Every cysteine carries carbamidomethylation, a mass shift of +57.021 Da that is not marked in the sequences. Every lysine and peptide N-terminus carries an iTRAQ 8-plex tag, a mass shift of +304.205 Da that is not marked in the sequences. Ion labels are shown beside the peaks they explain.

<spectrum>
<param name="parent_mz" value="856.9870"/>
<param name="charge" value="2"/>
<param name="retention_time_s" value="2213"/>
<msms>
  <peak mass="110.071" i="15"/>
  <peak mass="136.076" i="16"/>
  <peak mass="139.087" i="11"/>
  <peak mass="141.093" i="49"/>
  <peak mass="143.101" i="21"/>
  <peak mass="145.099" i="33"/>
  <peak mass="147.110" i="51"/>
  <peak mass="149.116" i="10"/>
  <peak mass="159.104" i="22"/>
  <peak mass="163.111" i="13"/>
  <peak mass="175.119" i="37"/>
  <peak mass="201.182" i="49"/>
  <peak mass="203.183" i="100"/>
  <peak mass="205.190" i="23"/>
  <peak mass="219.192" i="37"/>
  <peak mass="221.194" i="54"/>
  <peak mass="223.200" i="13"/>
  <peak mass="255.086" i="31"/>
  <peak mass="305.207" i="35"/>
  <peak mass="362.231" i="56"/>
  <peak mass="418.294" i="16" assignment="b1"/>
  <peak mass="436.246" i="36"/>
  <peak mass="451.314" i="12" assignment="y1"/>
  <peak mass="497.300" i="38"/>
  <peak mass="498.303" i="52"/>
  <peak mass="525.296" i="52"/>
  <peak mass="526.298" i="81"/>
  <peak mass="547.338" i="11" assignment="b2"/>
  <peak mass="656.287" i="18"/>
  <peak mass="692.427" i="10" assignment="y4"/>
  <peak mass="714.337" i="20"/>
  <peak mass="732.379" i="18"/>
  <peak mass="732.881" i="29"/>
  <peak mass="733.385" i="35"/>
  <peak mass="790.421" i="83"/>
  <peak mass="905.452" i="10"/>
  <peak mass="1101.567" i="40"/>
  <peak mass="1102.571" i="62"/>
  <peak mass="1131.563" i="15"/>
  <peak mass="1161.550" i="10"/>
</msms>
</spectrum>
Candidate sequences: {"IETPEFPSGK": "weak, 40%"}
Measured neutral mass: 1711.959 Da

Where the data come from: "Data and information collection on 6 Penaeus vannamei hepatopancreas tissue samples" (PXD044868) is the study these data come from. Sample: Penaeus vannamei. Sample details: material: hepatopancreas; treatment: white spot syndrome virus infection; time: 12 h post infection. The peptides result from digestion with trypsin. Mass spectrometer: Q Exactive HF.